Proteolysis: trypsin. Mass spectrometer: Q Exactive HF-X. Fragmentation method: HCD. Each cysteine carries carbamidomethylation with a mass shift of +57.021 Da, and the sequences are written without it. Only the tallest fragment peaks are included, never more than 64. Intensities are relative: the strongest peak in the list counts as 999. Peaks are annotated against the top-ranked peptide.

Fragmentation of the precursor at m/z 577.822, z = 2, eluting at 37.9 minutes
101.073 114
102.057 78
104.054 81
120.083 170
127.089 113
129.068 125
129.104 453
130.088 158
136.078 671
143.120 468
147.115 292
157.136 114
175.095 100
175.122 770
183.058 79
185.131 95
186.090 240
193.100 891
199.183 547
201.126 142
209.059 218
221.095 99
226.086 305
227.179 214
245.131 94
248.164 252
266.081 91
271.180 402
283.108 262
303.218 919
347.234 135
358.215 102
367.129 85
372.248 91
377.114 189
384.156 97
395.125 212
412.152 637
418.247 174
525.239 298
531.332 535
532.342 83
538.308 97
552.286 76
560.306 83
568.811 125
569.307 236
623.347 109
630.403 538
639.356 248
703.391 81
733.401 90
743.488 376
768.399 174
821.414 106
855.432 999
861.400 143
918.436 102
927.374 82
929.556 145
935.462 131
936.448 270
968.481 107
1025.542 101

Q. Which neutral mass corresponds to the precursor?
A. From (m/z − 1.00728) × 2 we get 1153.629 Da.

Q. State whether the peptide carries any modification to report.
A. Yes, this peptide carries cyclisation to pyroglutamate on the N-terminus.

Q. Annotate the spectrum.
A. 175.122 (y1), 303.218 (y2), 418.247 (y3), 531.332 (y4), 630.403 (y5), 743.488 (y6), 372.248 (y6++), 929.556 (y8), 226.086 (b2), 283.108 (b3), 412.152 (b4), 525.239 (b5), 209.059 (b2-NH3), 266.081 (b3-NH3), 395.125 (b4-NH3), 384.156 (a4), 568.811 (prec-H2O++), 569.307 (prec-NH3++), 101.073 (Imm-Q), 102.057 (Imm-E)

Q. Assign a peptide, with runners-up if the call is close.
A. [-17.0265]-QNGELVLDKR (prob. 99%)
Apparently also in the isolation window: GAGISETYTVR [z=2] - 129.068 (b2), 186.090 (b3), 538.308 (y4), 639.356 (y5), 768.399 (y6), 855.432 (y7), 1025.542 (y9)